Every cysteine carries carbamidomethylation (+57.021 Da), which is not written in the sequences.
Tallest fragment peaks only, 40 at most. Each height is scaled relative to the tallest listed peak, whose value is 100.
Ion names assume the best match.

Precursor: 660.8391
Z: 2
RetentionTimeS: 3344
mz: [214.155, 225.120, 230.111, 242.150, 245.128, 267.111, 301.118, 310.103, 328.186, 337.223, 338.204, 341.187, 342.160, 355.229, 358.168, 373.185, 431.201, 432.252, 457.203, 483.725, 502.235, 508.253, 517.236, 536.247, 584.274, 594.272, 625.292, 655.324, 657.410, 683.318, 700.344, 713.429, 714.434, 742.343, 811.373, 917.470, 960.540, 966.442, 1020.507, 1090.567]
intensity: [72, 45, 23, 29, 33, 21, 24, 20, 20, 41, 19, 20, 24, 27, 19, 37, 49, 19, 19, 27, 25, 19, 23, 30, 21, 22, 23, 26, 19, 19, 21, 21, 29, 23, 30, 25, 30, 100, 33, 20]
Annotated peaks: 431.201 y3 | 594.272 y4 | 966.442 y7 | 483.725 y7 2+ | 242.150 b2 | 355.229 b3 | 267.111 y2-NH3 | 225.120 b2-NH3 | 337.223 b3-H2O | 338.204 b3-NH3 | 1020.507 b8-NH3 | 214.155 a2 | 373.185 internal PQF | 536.247 internal PQFY | 683.318 internal PQFYF | 811.373 internal PQFYFQ
Candidates, best first: {"QLIPQFYFQH": "tentative, 50%"}
Observed mass: 1319.664 Da

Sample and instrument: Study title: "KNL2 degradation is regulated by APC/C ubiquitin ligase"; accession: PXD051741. The sample derives from Arabidopsis thaliana. The study asks how the kinetochore protein KNL2 is degraded in Arabidopsis and tests the role of the APC/C ubiquitin ligase. Tagged KNL2 was affinity-purified from Arabidopsis suspension cells, and the co-purified proteins were identified by gel-based LC-MS/MS to find interaction partners, including ubiquitin-pathway proteins. The sample: extract: IgG bead affinity purification, in-gel tryptic digest. Peptides were produced with trypsin as the protease. MS/MS acquired on maXis.